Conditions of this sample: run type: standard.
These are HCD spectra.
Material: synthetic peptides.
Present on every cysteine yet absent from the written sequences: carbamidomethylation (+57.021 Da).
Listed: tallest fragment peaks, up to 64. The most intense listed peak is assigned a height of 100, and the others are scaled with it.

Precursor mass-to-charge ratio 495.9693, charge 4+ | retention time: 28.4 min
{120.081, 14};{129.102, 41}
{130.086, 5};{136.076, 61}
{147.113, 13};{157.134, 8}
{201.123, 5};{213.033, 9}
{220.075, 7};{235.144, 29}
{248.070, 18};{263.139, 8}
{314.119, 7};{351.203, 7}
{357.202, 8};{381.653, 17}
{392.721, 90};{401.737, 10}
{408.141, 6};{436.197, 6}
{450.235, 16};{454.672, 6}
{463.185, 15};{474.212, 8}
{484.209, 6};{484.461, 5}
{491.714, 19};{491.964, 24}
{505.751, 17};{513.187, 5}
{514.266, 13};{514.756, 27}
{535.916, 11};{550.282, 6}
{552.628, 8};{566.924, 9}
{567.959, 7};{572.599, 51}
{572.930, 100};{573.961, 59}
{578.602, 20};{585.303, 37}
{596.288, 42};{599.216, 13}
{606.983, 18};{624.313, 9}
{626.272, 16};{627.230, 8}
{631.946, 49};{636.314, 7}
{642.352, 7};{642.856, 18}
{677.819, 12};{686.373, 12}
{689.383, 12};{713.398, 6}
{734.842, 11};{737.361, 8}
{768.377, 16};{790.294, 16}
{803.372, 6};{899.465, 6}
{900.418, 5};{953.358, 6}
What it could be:
1. SCQHNYYEDAKAYGFK (confident, 99%)
Formula: C88H121N23O28S; Error: +0.4 ppm
Assigned peaks: y1 = 147.113, y3 = 351.203, y4 = 514.266, y5 = 585.303, y6 = 713.398, y6++ = 357.202, y7++ = 392.721, y8 = 899.465, y8++ = 450.235, y9++ = 514.756, y10++ = 596.288, y11++ = 677.819, y12++ = 734.842, y13++ = 803.372, y13+++ = 535.916, y14+++ = 578.602, y15+++ = 631.946, y15++++ = 474.212, b2 = 248.070, b4 = 513.187, b5 = 627.230, b5++ = 314.119, b6 = 790.294, b7 = 953.358, b9++ = 599.216, y1-H2O = 129.102, y1-NH3 = 130.086, y9-H2O++ = 505.751, a2 = 220.075, precursor-NH3++++ = 491.714, YED internal = 408.141, Imm-F = 120.081, Imm-Y = 136.076, precursor-NH3++++ iso1 = 491.964